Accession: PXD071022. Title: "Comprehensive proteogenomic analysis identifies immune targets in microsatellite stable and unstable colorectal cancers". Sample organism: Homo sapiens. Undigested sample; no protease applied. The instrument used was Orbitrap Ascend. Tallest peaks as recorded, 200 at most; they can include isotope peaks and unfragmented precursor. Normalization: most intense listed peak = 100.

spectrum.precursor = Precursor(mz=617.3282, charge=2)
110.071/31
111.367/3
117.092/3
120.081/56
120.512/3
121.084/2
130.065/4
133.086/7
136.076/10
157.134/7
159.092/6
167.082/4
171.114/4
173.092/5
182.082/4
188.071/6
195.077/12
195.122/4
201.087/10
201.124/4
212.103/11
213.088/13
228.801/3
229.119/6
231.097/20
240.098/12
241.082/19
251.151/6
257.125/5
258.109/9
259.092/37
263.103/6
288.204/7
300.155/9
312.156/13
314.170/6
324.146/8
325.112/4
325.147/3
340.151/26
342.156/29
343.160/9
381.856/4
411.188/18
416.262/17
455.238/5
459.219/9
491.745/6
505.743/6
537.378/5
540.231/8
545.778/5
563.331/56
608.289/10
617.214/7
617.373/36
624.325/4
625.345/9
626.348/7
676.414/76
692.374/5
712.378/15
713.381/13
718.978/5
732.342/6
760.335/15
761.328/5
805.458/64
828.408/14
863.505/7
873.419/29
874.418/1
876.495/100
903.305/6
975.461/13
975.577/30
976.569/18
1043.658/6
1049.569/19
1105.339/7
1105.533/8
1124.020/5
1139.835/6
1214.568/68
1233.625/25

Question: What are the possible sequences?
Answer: EEVAELFQRL, very high, 99%

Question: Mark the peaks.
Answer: 288.20 [y2], 416.26 [y3], 563.33 [y4], 676.41 [y5], 805.46 [y6], 876.50 [y7], 259.09 [b2], 241.08 [b2-H2O], 340.15 [b3-H2O], 411.19 [b4-H2O], 540.23 [b5-H2O], 231.10 [a2], 171.11 [int VA], 173.09 [int AE-CO], 201.09 [int AE], 201.12 [int EV-CO], 229.12 [int EV], 300.16 [int EVA], 314.17 [int AEL], 120.08 [immonium F], 121.08 [immonium F+i]